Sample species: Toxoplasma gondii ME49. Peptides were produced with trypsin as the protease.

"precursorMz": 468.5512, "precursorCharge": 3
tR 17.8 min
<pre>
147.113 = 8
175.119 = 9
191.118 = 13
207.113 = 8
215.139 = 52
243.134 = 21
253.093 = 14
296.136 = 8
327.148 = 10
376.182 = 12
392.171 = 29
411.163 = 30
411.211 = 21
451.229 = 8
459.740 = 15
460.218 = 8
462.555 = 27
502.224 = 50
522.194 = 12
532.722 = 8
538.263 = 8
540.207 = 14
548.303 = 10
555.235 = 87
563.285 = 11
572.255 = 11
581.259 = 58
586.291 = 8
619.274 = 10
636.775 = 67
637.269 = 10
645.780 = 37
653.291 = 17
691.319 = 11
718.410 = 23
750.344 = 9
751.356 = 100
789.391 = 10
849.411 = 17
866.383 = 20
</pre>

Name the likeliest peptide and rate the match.
- LEGTHDPVYGC(cam)R - 99%

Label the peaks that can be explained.
175.12,y(1)+
392.17,y(3)+
555.24,y(4)+
751.36,y(6)+
376.18,y(6)++
866.38,y(7)+
502.22,y(8)++
581.26,y(10)++
645.78,y(11)++
243.13,b(2)+
538.26,b(5)+
653.29,b(6)+
327.15,b(6)++
750.34,b(7)+
849.41,b(8)+
572.26,y(10)-H2O++
636.78,y(11)-H2O++
215.14,a(2)+
253.09,int(HD)
296.14,int(GTH)
411.16,int(GTHD)